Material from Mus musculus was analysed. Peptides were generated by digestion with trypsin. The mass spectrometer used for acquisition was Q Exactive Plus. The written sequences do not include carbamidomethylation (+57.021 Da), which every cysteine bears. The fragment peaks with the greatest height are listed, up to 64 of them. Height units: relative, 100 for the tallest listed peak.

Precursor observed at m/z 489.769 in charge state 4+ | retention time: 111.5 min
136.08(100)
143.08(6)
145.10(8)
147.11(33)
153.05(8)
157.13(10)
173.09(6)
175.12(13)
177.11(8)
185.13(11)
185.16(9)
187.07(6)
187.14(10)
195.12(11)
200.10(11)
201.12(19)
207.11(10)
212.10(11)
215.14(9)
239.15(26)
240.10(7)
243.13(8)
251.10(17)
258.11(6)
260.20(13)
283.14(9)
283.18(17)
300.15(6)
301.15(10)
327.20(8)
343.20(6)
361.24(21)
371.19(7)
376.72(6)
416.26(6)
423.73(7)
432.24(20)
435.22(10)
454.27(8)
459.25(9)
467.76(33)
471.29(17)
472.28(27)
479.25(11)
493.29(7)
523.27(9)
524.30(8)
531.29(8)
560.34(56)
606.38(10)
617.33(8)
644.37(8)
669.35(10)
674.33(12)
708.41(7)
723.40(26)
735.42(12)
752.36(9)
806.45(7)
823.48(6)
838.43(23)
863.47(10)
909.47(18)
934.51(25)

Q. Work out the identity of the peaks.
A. 147.11 [y1+] | 260.20 [y2+] | 361.24 [y3+] | 560.34 [y5+] | 723.40 [y6+] | 838.43 [y7+] | 909.47 [y8+] | 493.29 [b4+] | 606.38 [b5+] | 735.42 [b6+] | 863.47 [b7+] | 432.24 [b7++] | 934.51 [b8+] | 467.76 [b8++] | 524.30 [b9++] | 617.33 [b11++] | 471.29 [y4-H2O+] | 472.28 [y4-NH3+] | 423.73 [b7-NH3++] | 459.25 [b8-NH3++] | 157.13 [internal AL-CO] | 185.13 [internal AL] | 187.07 [internal AD] | 187.14 [internal TI-CO] | 200.10 [internal QA] | 215.14 [internal TI] | 240.10 [internal EQ-H2O] | 243.13 [internal LE] | 258.11 [internal EQ] | 283.14 [internal AQT-H2O] | 300.15 [internal LAD] | 301.15 [internal AQT] | 343.20 [internal QTI] | 136.08 [Y immonium]

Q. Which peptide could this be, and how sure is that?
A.
1) KHQVLEQALADYAQTIK, 0.99
Further peaks fit a co-eluting peptide: LYRPPPVLDALGR/3 at m/z 489.62, with 175.12 [y1+] | 416.26 [y4+] | 531.29 [y5+] | 644.37 [y6+] | 823.48 [b7+]